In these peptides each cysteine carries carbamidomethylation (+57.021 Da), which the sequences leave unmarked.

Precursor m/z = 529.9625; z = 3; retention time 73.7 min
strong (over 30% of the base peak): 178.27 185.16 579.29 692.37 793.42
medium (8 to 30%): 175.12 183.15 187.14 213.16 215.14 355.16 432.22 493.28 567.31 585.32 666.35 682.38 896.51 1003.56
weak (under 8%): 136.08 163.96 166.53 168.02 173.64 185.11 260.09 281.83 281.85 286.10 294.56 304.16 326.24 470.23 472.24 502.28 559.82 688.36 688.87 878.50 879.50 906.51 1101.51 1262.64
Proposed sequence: LVIN(deam)GSPITIFQER
Confidence: fairly confident, 95%
Modifications: deamidation on N4
Precursor error: -0.7 ppm
Intensity explained: 72%
Bonds covered: 10 of 13
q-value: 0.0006
Order taken from the database: L1-V2, N4-S6
Ion assignments:
- y1, 175.12
- a2, 185.16
- internal IT-CO, 187.14
- b2, 213.16
- internal IT, 215.14
- internal N(deam)GS, 260.09
- y2, 304.16
- b3, 326.24
- y3, 432.22
- y8-H2O 2+, 493.28
- y8 2+, 502.28
- b6-H2O, 567.31
- y4, 579.29
- b6, 585.32
- b7, 682.38
- y12 2+, 688.36
- y5, 692.37
- y6, 793.42
- b9-H2O, 878.50
- b9, 896.51
- y7, 906.51
- y8, 1003.56
- y11, 1262.64

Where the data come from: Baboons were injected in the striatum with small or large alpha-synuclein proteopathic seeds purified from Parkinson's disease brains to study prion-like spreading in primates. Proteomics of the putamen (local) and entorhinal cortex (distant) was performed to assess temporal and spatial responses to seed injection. Proteins were subjected to digestion with trypsin. Fragment spectra were generated by HCD and measured on Orbitrap Fusion Lumos.